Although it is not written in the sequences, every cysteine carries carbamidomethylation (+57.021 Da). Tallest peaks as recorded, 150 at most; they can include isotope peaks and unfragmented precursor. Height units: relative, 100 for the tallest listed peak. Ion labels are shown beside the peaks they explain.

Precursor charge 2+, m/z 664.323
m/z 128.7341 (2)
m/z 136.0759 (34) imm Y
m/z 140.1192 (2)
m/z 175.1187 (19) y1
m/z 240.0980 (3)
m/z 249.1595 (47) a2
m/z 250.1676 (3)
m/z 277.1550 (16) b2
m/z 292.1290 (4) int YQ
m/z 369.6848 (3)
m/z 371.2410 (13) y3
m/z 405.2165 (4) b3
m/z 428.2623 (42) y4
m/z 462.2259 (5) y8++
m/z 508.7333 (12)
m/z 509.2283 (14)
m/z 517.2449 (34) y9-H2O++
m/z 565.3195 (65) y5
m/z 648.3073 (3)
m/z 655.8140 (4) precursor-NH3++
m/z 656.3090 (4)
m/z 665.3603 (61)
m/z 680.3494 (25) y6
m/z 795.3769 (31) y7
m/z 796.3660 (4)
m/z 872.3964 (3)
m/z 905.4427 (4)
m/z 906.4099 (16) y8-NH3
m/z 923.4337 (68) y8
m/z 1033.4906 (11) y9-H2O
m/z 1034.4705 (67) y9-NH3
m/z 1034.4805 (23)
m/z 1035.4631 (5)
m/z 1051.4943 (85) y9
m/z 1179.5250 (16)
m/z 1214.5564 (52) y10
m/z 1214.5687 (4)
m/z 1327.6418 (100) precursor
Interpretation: LYQQDDHGPVR
Probability: 55%
Next best: IYQQDDHGPVR 45%
Measured neutral mass: 1326.631 Da

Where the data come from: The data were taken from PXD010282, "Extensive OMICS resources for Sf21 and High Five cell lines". Species listed for the study: Spodoptera frugiperda and Trichoplusia ni. Sample details: strain: High Five; material: cells; extract: tryptic peptides, high pH reversed-phase prefractionated; method: MaxQuant Andromeda peak list, HCD FTMS. Proteins were digested with trypsin. Processing: isotope clusters collapsed and converted to charge 1; other peaks left as measured.